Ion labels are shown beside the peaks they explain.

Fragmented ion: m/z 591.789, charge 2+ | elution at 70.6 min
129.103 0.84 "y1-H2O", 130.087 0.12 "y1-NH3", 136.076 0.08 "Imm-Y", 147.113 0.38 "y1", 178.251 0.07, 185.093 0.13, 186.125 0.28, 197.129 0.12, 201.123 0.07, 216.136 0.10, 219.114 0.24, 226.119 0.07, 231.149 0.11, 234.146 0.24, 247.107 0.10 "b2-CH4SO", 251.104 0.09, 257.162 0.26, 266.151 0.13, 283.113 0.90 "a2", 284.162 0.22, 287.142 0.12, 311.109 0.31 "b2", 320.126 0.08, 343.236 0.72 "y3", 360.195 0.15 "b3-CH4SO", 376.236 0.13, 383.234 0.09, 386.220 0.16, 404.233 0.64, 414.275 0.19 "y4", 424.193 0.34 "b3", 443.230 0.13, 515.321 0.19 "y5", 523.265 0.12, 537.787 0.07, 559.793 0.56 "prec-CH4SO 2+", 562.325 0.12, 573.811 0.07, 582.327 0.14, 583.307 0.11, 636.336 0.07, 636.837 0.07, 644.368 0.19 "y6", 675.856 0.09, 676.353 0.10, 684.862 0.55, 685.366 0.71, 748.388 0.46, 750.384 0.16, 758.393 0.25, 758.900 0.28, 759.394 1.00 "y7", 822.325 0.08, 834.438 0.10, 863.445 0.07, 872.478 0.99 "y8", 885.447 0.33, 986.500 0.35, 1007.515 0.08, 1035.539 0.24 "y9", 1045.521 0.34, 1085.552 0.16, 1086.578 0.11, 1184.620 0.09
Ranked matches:
#1 M[+15.9949]YLDETAPVK [secure]
Elemental formula: C52H83N11O18S
Theoretical neutral mass: 1181.5638 Da
Matched intensity: 46%
Cleavages seen: 8 of 9
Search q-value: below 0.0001
Source protein: Aspartate aminotransferase, cytoplasmic (got-1.2, Q22067)
Residues: 21-30
Species: Caenorhabditis elegans
Residues whose order the peaks leave open: P8-V9

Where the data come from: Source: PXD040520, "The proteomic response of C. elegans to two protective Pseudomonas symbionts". Derived from Caenorhabditis elegans. The sample: material: whole body; genotype: wild type; treatment: Pseudomonas lurida MYb11; time: 12 h post L4 (young adult); medium: peptone-free medium plates. Proteins were subjected to digestion with trypsin. Instrument = Orbitrap Fusion Lumos; fragmentation = HCD.